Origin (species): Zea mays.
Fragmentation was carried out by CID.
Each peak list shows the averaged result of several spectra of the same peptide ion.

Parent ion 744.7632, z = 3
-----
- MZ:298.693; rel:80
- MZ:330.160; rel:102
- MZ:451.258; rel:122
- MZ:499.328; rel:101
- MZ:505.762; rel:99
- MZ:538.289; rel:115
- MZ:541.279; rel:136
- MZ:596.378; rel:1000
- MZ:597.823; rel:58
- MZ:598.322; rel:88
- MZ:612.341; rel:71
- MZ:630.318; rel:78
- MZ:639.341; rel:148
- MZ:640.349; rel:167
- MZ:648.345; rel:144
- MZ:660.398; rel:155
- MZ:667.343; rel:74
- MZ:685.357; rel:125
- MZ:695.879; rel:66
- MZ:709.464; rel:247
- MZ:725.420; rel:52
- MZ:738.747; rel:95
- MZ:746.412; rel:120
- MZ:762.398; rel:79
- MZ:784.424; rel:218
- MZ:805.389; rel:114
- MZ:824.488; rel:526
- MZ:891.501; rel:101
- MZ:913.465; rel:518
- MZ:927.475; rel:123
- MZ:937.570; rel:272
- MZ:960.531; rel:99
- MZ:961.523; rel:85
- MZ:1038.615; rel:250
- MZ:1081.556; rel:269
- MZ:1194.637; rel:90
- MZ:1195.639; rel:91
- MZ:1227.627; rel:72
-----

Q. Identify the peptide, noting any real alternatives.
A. SLLHSFVEPALTLDIPVKPR (confidence 99%)

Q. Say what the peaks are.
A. 596.378: y5 | 824.488: y7 | 913.465: b8 | 937.570: y8 | 1081.556: b10 | 1038.615: y9 | 709.464: y6 | 784.424: b7 | 640.349: y17^3 | 660.398: y12^2 | 639.341: b12-H2O^2 | 648.345: b12^2 | 541.279: b10^2 | 685.357: b6 | 451.258: b4 | 538.289: b5 | 330.160: int(TLD) | 891.501: y16^2 | 499.328: y4 | 505.762: b9^2 | 738.747: parent-H2O^3 | 1195.639: b11 13C | 1194.637: b11 | 298.693: y5^2 | 762.398: b14^2 | 667.343: b6-H2O | 695.879: b13-H2O^2 | 597.823: b11^2